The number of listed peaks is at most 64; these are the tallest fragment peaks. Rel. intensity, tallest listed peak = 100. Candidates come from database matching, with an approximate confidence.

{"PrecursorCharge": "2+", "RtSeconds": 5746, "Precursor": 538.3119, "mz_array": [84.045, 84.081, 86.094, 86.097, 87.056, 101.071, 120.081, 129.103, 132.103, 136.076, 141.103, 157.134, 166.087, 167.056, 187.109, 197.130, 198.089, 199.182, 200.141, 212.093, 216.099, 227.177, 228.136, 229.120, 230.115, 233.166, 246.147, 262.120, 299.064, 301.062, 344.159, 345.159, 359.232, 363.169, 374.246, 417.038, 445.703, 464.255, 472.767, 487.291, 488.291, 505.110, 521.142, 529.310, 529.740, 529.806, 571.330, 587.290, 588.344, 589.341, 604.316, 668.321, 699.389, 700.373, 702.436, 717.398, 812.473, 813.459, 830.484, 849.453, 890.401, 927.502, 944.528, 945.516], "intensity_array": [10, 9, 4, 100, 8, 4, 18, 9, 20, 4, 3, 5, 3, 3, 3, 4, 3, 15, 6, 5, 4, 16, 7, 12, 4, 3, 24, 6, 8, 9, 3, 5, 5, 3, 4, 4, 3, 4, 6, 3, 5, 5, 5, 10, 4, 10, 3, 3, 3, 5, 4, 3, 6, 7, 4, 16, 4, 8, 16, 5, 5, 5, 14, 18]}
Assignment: ILFNTQINI (confidence 99%)
Mods: none
Theoretical neutral mass: 1074.6073 Da
Backbone bonds with an ion: 7 of 8
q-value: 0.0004
Protein match: Protein ARV1 (ARV1, Q9H2C2)
Organism: Homo sapiens
Observed mass: 1074.609 Da
Order taken from the database: none
Interpreted peaks:
mz,ion
86.10,immonium L/I
246.15,y2
132.10,y1
945.52,y8-NH3
120.08,immonium F
717.40,b6
227.18,b2
830.48,b7
199.18,a2
944.53,b8
229.12,y2-NH3
529.81,p-NH3^2+
529.31,p-H2O^2+
84.05,immonium Q-NH3
813.46,b7-NH3
87.06,immonium N
228.14,y2-H2O
700.37,b6-NH3
699.39,b6-H2O
262.12,int FN
849.45,y7
359.23,y3
589.34,b5
488.29,b4
927.50,b8-NH3
345.16,int FNT-H2O
812.47,b7-H2O
230.12,int TQ
101.07,immonium Q
216.10,int NT
374.25,b3
487.29,y4
198.09,int NT-H2O
588.34,y5
363.17,int FNT
571.33,b5-H2O
344.16,int NTQ

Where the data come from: Taxonomy: Homo sapiens. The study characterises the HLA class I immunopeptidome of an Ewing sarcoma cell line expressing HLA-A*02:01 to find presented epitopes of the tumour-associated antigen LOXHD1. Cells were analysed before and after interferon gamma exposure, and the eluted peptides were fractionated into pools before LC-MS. Experimental condition: run type: fraction series; strain: SK-N-MC expressing HLA-A*02:01; material: cells; health: Ewing sarcoma; treatment: interferon gamma; dose: 100 IU/mL; time: 24 h; extract: HLA class I peptides (bb7.2 immunoprecipitation); fraction: 10. No protease step here; the peptides were measured undigested. MS2 spectra: HCD, acquired on Orbitrap Fusion.